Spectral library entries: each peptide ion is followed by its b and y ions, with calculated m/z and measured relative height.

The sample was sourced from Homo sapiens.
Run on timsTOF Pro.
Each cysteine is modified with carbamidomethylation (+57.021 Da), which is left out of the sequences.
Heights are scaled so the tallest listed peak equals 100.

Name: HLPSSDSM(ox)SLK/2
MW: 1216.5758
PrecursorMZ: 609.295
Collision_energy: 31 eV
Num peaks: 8
251.150 36 b2
581.296 22 y5
637.294 28 b6
696.323 38 y6
870.387 24 y8
958.393 15 b9
967.440 100 y9
1080.524 56 y10

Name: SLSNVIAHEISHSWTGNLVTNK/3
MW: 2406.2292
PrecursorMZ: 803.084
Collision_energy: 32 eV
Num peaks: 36
261.156 58 y2
288.155 93 b3
362.203 81 y3
402.198 42 b4
461.272 51 y4
501.267 49 b5
574.356 51 y5
576.306 100 b11 2+
614.351 48 b6
628.823 7 y11 2+
644.836 61 b12 2+
672.339 80 y12 2+
685.388 77 b7
688.352 68 b13 2+
688.399 65 y6
745.420 87 y7
781.392 93 b14 2+
793.402 98 y14 2+
831.915 38 b15 2+
846.468 41 y8
861.932 51 y15 2+
897.450 65 y16 2+
917.448 66 b17 2+
951.489 75 b9
953.992 80 y17 2+
973.990 28 b18 2+
1003.526 43 y18 2+
1023.524 51 b19 2+
1032.547 30 y9
1060.548 52 y19 2+
1064.573 31 b10
1074.048 48 b20 2+
1104.064 65 y20 2+
1119.579 48 y10
1151.605 33 b11
1288.664 51 b12

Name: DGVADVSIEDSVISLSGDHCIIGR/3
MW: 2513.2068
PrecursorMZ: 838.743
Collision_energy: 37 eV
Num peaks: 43
232.140 3 y2
272.124 21 b3
343.161 20 b4
345.224 13 y3
378.203 3 y6 2+
435.716 4 y7 2+
458.188 28 b5
458.309 5 y4
464.227 2 y8 2+
507.743 11 y9 2+
557.257 20 b6
564.285 5 y10 2+
607.801 11 y11 2+
618.339 1 y5
644.289 9 b7
664.343 14 y12 2+
713.877 3 y13 2+
755.398 10 y6
757.373 9 b8
757.393 16 y14 2+
814.907 7 y15 2+
870.425 8 y7
879.428 47 y16 2+
886.415 2 b9
927.447 7 y8
935.970 21 y17 2+
979.486 100 y18 2+
1001.442 1 b10
1014.479 9 y9
1028.960 6 b20 2+
1029.020 18 y19 2+
1086.534 20 y20 2+
1088.474 2 b11
1122.052 27 y21 2+
1127.563 1 y10
1170.555 5 b23 2+
1171.586 2 y22 2+
1187.543 5 b12
1214.595 14 y11
1300.627 1 b13
1327.679 6 y12
1513.779 1 y14
1628.806 2 y15

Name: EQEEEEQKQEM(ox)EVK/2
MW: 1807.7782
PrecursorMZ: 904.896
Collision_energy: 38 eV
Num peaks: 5
522.259 100 y4
651.302 94 y5
902.337 26 b7
1030.432 47 b8
1035.514 49 y8